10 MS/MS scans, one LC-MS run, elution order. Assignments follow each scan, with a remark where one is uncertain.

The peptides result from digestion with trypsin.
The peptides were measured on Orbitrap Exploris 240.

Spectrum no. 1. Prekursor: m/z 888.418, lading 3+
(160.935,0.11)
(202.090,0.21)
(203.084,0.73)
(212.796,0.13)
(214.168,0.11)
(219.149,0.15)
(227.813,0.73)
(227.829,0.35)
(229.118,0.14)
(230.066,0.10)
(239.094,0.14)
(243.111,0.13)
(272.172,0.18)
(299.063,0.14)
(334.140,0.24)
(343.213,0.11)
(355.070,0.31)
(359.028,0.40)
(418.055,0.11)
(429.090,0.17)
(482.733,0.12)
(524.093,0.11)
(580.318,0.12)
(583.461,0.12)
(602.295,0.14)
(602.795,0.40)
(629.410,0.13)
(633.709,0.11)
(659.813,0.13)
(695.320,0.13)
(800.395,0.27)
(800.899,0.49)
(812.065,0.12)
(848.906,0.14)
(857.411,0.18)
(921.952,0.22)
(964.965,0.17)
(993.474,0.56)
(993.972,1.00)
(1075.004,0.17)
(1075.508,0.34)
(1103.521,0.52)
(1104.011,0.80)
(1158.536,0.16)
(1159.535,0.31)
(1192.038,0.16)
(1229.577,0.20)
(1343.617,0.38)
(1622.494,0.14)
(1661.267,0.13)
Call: IDTQGYGSQNPIADNSTAAGREQNR
Chance of being right: 0.90
Assigned peaks: y11++ (602.295); y12++ (659.813); y13++ (695.320); y15++ (800.395); y16++ (857.411); y18++ (964.965); y19++ (993.474); y20++ (1075.004); y21++ (1103.521); b2+ (229.118); y16-NH3++ (848.906); y22-H2O++ (1158.536); y15++ iso1 (800.899); y19++ iso1 (993.972); y20++ iso1 (1075.508)

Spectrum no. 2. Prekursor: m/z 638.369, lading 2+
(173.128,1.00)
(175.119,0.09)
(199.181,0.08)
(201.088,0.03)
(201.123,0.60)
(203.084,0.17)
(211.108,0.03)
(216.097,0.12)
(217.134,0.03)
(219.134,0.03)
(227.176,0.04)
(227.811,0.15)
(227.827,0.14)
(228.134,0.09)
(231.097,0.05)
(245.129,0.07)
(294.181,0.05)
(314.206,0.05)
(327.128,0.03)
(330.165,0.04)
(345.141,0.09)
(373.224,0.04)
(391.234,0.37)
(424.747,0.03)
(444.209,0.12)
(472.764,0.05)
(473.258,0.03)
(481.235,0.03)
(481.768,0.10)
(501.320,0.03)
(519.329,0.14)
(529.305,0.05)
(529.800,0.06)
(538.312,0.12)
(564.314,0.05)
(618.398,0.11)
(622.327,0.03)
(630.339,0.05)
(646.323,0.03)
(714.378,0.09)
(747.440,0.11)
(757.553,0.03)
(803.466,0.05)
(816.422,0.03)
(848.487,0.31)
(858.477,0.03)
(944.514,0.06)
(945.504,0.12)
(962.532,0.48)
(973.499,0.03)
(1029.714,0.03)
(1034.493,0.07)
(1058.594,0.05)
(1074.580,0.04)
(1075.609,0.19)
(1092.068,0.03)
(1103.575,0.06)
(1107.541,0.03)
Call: SLINTEVKPFK
Chance of being right: 0.99
Assigned peaks: y2+ (294.181); y3+ (391.234); y4+ (519.329); y5+ (618.398); y6+ (747.440); y7+ (848.487); y7++ (424.747); y8+ (962.532); y8++ (481.768); y9+ (1075.609); y9++ (538.312); b2+ (201.123); b3+ (314.206); y3-H2O+ (373.224); y4-H2O+ (501.320); y8-H2O+ (944.514); y8-NH3+ (945.504); y8-H2O++ (472.764); y8-NH3++ (473.258); y9-NH3+ (1058.594); y9-NH3++ (529.800); a2+ (173.128); internal-LI-CO (199.181); internal-NT (216.097); internal-PF-CO (217.134); internal-LI (227.176); internal-IN (228.134); internal-TE (231.097); internal-PF (245.129); internal-NTE-H2O (327.128); internal-TEV (330.165); internal-NTE (345.141); internal-NTEV (444.209)

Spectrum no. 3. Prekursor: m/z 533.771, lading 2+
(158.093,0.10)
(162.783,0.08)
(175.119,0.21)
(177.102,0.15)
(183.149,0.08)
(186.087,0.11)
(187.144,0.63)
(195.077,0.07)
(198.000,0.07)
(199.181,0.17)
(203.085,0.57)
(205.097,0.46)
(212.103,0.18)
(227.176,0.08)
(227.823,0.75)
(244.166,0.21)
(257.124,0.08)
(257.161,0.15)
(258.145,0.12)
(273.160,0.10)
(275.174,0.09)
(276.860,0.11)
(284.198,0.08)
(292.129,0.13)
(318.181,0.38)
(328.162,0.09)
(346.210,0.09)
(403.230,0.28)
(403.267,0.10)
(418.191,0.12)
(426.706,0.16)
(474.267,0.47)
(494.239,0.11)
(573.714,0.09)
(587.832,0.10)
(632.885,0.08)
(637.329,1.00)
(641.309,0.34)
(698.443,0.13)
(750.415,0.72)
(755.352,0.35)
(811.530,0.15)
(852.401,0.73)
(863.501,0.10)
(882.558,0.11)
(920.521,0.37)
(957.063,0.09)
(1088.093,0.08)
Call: TLPNFMTSR
Chance of being right: 0.99
Assigned peaks: y1+ (175.119); y4+ (494.239); y5+ (641.309); y6+ (755.352); y7+ (852.401); y7++ (426.706); y1-NH3+ (158.093); y7-NH3++ (418.191); a2+ (187.144); a3+ (284.198)

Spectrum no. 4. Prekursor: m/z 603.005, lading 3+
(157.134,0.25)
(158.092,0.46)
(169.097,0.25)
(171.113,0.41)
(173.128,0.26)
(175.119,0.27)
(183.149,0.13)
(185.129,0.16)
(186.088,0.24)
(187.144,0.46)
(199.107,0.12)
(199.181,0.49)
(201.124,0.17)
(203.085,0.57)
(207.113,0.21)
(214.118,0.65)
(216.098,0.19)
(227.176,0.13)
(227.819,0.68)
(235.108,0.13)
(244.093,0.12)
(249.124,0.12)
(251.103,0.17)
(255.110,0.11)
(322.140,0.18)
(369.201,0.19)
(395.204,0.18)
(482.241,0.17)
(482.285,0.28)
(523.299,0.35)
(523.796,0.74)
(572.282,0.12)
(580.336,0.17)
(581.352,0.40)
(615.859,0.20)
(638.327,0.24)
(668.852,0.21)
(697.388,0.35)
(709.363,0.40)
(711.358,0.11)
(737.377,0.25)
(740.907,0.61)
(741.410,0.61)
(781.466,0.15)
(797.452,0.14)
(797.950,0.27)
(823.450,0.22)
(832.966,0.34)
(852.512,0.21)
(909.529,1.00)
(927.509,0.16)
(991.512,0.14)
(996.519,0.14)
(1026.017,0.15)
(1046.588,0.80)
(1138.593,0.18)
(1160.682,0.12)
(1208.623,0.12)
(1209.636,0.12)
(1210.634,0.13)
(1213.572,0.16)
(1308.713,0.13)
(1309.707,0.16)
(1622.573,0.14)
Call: AAALSYALHGATVVLHGR
Chance of being right: 0.99
Assigned peaks: y1+ (175.119); y3+ (369.201); y4+ (482.285); y5+ (581.352); y7+ (781.466); y8+ (852.512); y9+ (909.529); y10+ (1046.588); y10++ (523.796); y11++ (580.336); y12++ (615.859); y13++ (697.388); y14++ (740.907); y15++ (797.452); y16++ (832.966); b3+ (214.118); y1-NH3+ (158.092); internal-AL-CO (157.134); internal-LS-CO (173.128); internal-AL (185.129); internal-LS (201.124); internal-YA-CO (207.113); internal-YA (235.108); internal-SY (251.103); internal-SYA (322.140); y14++ iso1 (741.410)

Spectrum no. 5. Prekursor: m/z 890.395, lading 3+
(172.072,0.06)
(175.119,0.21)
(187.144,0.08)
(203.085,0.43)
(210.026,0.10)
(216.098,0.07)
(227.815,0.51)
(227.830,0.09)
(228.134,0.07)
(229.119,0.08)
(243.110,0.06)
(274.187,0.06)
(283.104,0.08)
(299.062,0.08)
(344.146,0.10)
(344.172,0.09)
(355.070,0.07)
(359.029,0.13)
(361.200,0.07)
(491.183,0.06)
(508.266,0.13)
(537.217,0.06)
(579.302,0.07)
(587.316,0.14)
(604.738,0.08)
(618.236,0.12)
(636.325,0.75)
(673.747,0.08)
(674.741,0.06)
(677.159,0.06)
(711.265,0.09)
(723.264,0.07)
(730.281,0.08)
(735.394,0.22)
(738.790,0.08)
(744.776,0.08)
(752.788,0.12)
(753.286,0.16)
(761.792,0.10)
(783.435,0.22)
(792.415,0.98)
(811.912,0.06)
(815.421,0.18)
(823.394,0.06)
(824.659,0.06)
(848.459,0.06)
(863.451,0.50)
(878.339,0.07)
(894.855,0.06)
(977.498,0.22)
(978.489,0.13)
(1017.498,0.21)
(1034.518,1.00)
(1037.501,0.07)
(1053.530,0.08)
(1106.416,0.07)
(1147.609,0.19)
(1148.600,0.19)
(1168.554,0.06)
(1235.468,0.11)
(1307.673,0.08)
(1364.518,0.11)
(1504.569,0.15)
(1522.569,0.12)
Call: LDDM[Oxidation]SYHNNEEGTLGNAGVGAFWR
Chance of being right: 0.99
Assigned peaks: y1+ (175.119); y2+ (361.200); y3+ (508.266); y4+ (579.302); y5+ (636.325); y6+ (735.394); y7+ (792.415); y8+ (863.451); y9+ (977.498); y10+ (1034.518); y11+ (1147.609); b2+ (229.119); b3+ (344.146); b4+ (491.183); b7+ (878.339); b9+ (1106.416); b10+ (1235.468); b10++ (618.236); b11+ (1364.518); b12++ (711.265); b13+ (1522.569); b13++ (761.792); y2-NH3+ (344.172); y10-NH3+ (1017.498); b6-H2O+ (723.264); b11-H2O++ (673.747); b13-H2O+ (1504.569); b13-H2O++ (752.788); b13-NH3++ (753.286); b16-H2O++ (894.855); internal-GN (172.072); internal-AGV (228.134); internal-GNA (243.110)

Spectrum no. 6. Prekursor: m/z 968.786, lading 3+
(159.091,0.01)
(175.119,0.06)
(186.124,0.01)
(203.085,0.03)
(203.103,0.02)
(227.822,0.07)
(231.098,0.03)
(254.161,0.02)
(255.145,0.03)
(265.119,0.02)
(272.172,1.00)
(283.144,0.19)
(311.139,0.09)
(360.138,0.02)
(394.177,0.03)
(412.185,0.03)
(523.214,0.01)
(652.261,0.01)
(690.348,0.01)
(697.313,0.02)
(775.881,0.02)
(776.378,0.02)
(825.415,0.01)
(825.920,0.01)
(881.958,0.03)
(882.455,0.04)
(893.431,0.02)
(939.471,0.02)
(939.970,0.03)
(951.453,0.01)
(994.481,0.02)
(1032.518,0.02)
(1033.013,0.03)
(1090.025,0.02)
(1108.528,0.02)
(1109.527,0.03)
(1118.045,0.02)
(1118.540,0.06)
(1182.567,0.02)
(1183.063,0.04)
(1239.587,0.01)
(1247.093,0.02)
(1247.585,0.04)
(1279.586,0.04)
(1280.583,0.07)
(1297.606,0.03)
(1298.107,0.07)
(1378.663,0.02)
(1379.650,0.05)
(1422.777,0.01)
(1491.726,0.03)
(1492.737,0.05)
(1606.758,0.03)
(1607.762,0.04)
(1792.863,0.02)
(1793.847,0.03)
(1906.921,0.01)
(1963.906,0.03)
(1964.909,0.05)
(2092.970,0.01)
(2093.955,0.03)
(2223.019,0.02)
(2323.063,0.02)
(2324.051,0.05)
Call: FYTEEGNWDLVGNNTPVFFMRDPR
Chance of being right: 0.99
Assigned peaks: y1+ (175.119); y2+ (272.172); y11++ (690.348); y13++ (775.881); y14++ (825.415); y15++ (881.958); y16++ (939.471); y17++ (1032.518); y19++ (1118.045); y20++ (1182.567); y21++ (1247.093); y22++ (1297.606); b2+ (311.139); b3+ (412.185); y2-H2O+ (254.161); y2-NH3+ (255.145); y7-NH3+ (951.453); y19-NH3++ (1109.527); b3-H2O+ (394.177); b4-H2O+ (523.214); b5-H2O+ (652.261); a2+ (283.144); internal-TE-CO (203.103); internal-TE (231.098); internal-YT (265.119); internal-TEE (360.138); imm(W) (159.091); y13++ iso1 (776.378); y14++ iso1 (825.920); y15++ iso1 (882.455); y16++ iso1 (939.970); y17++ iso1 (1033.013); y19++ iso1 (1118.540); y20++ iso1 (1183.063); y21++ iso1 (1247.585); y22++ iso1 (1298.107)

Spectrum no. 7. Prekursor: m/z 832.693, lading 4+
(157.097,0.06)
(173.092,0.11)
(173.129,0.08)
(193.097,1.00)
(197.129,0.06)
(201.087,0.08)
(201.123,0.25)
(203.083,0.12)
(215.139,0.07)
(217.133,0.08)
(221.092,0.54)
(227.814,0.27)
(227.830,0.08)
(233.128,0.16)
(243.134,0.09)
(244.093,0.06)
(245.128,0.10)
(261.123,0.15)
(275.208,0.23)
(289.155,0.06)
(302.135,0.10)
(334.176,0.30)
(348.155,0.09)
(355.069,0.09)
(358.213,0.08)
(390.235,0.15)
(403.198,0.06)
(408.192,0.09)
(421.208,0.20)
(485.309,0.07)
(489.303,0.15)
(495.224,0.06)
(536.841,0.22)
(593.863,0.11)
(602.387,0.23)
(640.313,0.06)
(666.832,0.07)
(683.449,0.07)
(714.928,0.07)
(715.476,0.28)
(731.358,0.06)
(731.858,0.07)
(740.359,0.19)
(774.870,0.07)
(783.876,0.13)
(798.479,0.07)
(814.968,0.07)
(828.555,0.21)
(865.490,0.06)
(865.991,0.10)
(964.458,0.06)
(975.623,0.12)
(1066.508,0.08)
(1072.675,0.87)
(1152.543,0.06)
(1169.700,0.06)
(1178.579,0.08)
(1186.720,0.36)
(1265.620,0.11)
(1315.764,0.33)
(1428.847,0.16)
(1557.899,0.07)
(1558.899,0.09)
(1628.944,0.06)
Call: GYISPYFANKQDTLTAELENPFILLVDKK
Chance of being right: 0.99
Assigned peaks: y2+ (275.208); y3+ (390.235); y4+ (489.303); y5+ (602.387); y6+ (715.476); y7+ (828.555); y8+ (975.623); y9+ (1072.675); y9++ (536.841); y10+ (1186.720); y10++ (593.863); y11+ (1315.764); y12+ (1428.847); y12++ (714.928); y13+ (1557.899); y14++ (814.968); y15++ (865.490); b2+ (221.092); b3+ (334.176); b4+ (421.208); y10-NH3+ (1169.700); b2-H2O+ (203.083); b4-H2O+ (403.198); a2+ (193.097); internal-TA (173.092); internal-IS-CO (173.129); internal-TL-H2O (197.129); internal-AE (201.087); internal-IS (201.123); internal-TL (215.139); internal-PF-CO (217.133); internal-PY-CO (233.128); internal-EL (243.134); internal-QD (244.093); internal-PF (245.128); internal-PY (261.123); internal-TAE (302.135); internal-SPY (348.155); internal-PFI (358.213); internal-PYF (408.192); internal-SPYF (495.224); internal-PFILLV (683.449); y15++ iso1 (865.991); y13+ iso1 (1558.899)

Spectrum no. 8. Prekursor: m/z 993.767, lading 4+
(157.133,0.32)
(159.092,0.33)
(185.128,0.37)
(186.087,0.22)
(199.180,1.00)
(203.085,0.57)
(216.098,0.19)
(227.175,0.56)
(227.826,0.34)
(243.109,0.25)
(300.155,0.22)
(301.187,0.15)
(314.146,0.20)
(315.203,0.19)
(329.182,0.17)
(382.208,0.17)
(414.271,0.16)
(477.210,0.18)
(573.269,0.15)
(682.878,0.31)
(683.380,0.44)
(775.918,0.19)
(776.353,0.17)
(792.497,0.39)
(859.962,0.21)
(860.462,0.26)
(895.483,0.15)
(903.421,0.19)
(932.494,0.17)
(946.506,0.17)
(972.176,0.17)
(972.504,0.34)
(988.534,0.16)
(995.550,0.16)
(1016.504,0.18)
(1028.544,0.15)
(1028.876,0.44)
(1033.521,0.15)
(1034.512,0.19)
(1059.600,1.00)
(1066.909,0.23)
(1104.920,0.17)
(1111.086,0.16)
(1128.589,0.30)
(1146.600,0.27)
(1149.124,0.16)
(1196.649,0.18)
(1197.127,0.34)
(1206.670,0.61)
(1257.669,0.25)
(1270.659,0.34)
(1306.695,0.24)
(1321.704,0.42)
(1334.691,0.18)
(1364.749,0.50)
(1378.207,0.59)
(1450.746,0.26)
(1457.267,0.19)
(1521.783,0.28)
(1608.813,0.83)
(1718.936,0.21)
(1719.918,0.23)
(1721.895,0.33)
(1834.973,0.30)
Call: LAGGQYADIAVTEAVTDGHLVTAPAWPAHPAWLAQFVK
Chance of being right: 0.45
Close rivals: IAGGQYADIAVTEAVTDGHLVTAPAWPAHPAWLAQFVK [0.45]
These differ only by I and L, which have the same mass.
Assigned peaks, assuming the first: y9+ (1059.600); y10+ (1196.649); y12+ (1364.749); y12++ (682.878); y13++ (775.918); y15+ (1718.936); y15++ (859.962); y16++ (895.483); y18++ (995.550); y21++ (1149.124); y24++ (1306.695); y27++ (1457.267); y29+++ (1028.544); b2+ (185.128); b8+ (776.353); b6-NH3+ (573.269); a2+ (157.133); internal-AGG (186.087); internal-GGQ (243.109); internal-ADI (300.155); internal-AGGQ (314.146); imm(W) (159.092); y12++ iso1 (683.380); y15++ iso1 (860.462); y29+++ iso1 (1028.876)

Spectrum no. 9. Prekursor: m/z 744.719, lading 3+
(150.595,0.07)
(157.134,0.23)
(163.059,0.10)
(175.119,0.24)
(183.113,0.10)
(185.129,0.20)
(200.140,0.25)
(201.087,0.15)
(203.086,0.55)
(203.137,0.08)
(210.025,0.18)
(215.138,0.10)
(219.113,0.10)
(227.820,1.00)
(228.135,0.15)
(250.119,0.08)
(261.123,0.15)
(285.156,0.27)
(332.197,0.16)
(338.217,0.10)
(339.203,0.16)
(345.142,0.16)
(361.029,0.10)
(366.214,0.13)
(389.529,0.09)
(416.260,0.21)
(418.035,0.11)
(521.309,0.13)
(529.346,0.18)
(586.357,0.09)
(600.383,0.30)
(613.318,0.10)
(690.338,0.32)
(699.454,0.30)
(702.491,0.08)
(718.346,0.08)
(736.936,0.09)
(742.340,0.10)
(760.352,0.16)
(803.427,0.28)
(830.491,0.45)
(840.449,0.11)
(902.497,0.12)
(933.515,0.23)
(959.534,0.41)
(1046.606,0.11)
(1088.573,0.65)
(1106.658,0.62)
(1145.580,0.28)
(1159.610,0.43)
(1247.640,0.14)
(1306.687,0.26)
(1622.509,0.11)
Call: AM[Oxidation]LEDIAILTGGEVISEELGR
Chance of being right: 0.90
Assigned peaks: y1+ (175.119); y6+ (690.338); y7+ (803.427); y8+ (902.497); y10+ (1088.573); y11+ (1145.580); b7+ (760.352); b7-H2O+ (742.340)

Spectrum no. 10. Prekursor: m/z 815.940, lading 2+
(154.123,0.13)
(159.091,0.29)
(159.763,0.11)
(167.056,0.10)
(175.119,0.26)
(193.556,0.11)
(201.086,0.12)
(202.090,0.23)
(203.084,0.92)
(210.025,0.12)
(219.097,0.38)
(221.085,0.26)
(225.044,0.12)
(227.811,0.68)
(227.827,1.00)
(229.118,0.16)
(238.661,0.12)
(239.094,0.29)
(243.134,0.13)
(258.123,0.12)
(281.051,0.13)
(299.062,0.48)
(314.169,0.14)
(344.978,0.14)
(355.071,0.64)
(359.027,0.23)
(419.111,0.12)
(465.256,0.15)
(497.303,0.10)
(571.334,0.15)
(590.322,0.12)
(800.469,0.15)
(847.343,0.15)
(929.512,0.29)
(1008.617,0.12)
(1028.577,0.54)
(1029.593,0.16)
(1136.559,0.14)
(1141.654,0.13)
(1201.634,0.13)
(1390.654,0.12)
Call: TKAWTLVEVIEAAAE
Chance of being right: 0.90
Assigned peaks: y2+ (219.097); b7+ (800.469); b8+ (929.512); b8++ (465.256); b9+ (1028.577); b10+ (1141.654); b10++ (571.334); y2-H2O+ (201.086); internal-IEA (314.169); imm(W) (159.091)